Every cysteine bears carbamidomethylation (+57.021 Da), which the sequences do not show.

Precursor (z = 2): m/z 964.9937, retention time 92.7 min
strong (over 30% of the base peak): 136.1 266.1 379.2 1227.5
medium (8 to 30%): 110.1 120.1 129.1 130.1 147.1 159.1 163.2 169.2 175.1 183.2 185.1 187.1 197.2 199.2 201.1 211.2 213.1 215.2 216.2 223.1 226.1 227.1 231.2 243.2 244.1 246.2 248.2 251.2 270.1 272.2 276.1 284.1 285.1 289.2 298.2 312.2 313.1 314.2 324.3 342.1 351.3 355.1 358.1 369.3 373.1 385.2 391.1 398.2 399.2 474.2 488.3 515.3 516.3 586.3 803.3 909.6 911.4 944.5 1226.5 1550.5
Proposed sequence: AGHIPGALFFDIEALSDR (90%)
Mods: none
Elemental formula: C88H133N23O26
Calculated monoisotopic mass: 1927.9792 Da
Error: -3.3 ppm
Cleavages seen: 5 of 17
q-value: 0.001
Stretches of unproven order: A1-G2, P5-D11, I12-D17
Annotated peaks:
110.1 imm(H)
120.1 imm(F)
129.1 b_2
175.1 y_1
248.2 b_3-H2O
266.1 b_3
272.2 y_2-H2O
351.3 a_4
379.2 b_4
515.3 b_6-H2O
586.3 b_7-H2O
803.3 y_7

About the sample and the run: Species of origin: Salmonella phage SPN3US. Sample details: material: cells; medium: M9CA medium with glucose. Protein cleavage by trypsin. Spectra were acquired on Orbitrap Fusion Lumos. MS2 resolution: low (0.5 m/z tolerance).